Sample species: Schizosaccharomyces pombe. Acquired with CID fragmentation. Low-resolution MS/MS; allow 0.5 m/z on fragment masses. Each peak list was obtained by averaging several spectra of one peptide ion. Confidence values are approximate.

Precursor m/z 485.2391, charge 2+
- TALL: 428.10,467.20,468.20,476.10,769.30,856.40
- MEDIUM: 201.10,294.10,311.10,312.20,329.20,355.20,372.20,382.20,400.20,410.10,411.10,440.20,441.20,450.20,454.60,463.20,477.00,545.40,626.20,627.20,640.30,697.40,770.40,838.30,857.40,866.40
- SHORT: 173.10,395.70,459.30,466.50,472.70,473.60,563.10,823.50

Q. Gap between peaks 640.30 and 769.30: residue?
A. The gap equals 129.00 and corresponds to glutamate (E), which has a residue mass of 129.04.

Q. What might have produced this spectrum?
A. ISESC(cam)VFK, probability 0.99

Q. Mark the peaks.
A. 294.10: y2 | 640.30: y5 | 769.30: y6 | 856.40: y7 | 201.10: b2 | 823.50: b7 | 838.30: y7-H2O | 173.10: a2 | 476.10: prec-H2O^2 | 770.40: y6 M+1 | 857.40: y7 M+1

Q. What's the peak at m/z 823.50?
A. The ion observed at m/z 823.50 is b7. It represents the first 7 residues (ISESCVF), charge 1+.

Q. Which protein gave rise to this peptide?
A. Mitochondrial import inner membrane translocase subunit tim22 (tim22, P87146), residues 42 to 49.

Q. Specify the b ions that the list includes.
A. b2 and b7.

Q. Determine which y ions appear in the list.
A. y2, y5, y6 and y7.